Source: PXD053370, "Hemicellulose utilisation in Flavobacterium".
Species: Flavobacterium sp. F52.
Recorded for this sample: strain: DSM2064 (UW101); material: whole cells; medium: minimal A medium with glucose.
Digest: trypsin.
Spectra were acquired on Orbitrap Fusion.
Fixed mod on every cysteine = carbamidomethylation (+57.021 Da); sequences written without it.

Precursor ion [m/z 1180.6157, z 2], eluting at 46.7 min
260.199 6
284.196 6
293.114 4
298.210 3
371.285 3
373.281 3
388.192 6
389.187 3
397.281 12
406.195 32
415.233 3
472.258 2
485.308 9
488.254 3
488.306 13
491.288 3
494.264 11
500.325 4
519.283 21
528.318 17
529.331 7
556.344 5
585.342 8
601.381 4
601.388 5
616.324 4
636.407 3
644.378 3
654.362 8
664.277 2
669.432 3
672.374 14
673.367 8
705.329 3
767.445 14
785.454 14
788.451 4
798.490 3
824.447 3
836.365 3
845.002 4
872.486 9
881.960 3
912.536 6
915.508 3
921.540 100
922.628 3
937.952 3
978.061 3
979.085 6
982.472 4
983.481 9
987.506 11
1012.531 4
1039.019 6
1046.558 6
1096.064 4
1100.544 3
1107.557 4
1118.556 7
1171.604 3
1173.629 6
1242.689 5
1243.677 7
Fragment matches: 260.199 is y2+ +LK | 373.281 is y3+ +I | 488.306 is y4+ +D | 601.388 is y5+ +I | 915.508 is y8+ +QDA | 1046.558 is y9+ +M | 1242.689 is y11+ +PV | 982.472 is y18++ | 1039.019 is y19++ +I | 284.196 is b3+ +VAI | 397.281 is b4+ +I | 528.318 is b5+ +M | 585.342 is b6+ +G | 672.374 is b7+ +S | 785.454 is b8+ +I | 872.486 is b9+ +S | 987.506 is b10+ +D | 1118.556 is b11+ +M | 654.362 is b7-H2O+ | 767.445 is b8-H2O+ | 1100.544 is b11-H2O+ | 500.325 is a5+ | 644.378 is a7+ | 1171.604 is parent-H2O++ | 298.210 is internal AII | 389.187 is internal IMGS | 415.233 is internal IIMG
Proposed peptide: VAIIMGSISDMPVMQDAIDILK
How sure: confident, 99%
Elemental formula: C103H178N24O32S3
Calculated mass: 2359.2201 Da
Mass error: -1.4 ppm
Share of listed intensity explained: 39%
Bond coverage: 15 of 21
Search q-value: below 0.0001
Protein: N5-carboxyaminoimidazole ribonucleotide mutase (purE, A0A444VWL5)
Residues: 4-25